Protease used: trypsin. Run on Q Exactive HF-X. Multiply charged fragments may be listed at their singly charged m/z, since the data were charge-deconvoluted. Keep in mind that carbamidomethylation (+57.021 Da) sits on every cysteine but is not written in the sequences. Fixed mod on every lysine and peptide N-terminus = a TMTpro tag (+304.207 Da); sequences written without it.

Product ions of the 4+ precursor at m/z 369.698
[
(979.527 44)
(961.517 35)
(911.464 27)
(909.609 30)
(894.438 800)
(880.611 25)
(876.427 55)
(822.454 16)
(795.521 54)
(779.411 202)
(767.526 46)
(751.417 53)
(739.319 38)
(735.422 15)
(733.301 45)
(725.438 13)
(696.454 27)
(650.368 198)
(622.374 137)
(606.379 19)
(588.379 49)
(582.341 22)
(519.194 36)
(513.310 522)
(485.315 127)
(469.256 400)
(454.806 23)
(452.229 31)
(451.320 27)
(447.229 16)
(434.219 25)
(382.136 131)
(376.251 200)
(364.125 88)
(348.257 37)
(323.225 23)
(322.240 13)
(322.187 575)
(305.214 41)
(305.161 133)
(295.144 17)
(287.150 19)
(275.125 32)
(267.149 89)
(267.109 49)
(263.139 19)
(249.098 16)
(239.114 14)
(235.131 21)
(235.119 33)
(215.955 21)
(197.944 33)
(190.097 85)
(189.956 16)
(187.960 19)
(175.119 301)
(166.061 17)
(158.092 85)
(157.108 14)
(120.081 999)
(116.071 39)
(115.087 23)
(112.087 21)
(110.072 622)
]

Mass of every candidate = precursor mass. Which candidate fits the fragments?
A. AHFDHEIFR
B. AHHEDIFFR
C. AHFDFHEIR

AHHEDIFFR, candidate B. Ion types: b and y; matched: 4 for A, 10 for B and 3 for C.

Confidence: secure, 99%
What each peak is: y1 175.119; y2 322.187; y3 469.256; y3^2+ 235.131; y4 582.341; b1 376.251; b2 513.310; b3 650.368; b4 779.411; b5 894.438; y1-H2O 157.108; y1-NH3 158.092; y2-NH3 305.161; y3-NH3 452.229; b5-H2O 876.427; a1 348.257; a2 485.315; a3 622.374; a4 751.417; int(HE-CO) 239.114; int(HE-H2O) 249.098; int(HE) 267.109; int(FF-CO) 267.149; int(HH) 275.125; int(FF) 295.144; int(HED-H2O) 364.125; int(HED) 382.136; int(HHED) 519.194; imm(H) 110.072; imm(R-NH3) 112.087; imm(F) 120.081; intact tag 305.214